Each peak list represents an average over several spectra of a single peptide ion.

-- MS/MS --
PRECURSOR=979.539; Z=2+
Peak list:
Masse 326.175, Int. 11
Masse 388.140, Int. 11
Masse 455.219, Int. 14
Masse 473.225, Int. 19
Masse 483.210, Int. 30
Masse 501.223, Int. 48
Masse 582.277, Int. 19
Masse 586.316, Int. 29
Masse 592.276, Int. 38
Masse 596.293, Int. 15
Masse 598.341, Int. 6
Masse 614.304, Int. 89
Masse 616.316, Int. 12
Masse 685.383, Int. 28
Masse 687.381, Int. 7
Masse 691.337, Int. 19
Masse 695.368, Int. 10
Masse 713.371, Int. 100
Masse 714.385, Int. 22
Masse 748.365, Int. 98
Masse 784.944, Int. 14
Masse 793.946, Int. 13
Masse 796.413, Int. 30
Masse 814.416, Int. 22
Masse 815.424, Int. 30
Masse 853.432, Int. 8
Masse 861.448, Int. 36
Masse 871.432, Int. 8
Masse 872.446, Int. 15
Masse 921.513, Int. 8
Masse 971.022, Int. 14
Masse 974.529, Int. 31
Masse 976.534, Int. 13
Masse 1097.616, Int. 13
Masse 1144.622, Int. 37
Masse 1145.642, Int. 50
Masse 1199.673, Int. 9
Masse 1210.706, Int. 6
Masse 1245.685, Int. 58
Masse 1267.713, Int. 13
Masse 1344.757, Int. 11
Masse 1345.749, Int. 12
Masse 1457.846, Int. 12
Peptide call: DGLSGALVTGLIIGVHEIGH 99%
Modified residues: none | Formula: C87H144N24O27 | Calculated monoisotopic mass: 1957.0633 Da | Share of listed intensity explained: 86% | Bonds covered: 12 of 19
Fragment assignments: y3 326.175; y4 455.219; y5 592.276; y6 691.337; y7 748.365; y8 861.448; y9 974.529; y11 1144.622; y12 1245.685; y13 1344.757; y14 1457.846; b6 501.223; b7 614.304; b8 713.371; b9 814.416; b10 871.432; b12 1097.616; b13 1210.706; b14 1267.713; b6-H2O 483.210; b7-H2O 596.293; b8-H2O 695.368; b9-H2O 796.413; b10-H2O 853.432; a6 473.225; a7 586.316; a8 685.383; prec-NH3^2+ 971.022; b8 isotope 714.385; y11 isotope 1145.642; y13 isotope 1345.749

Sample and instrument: This sample is of Zea mays origin. The fragmentation method was CID.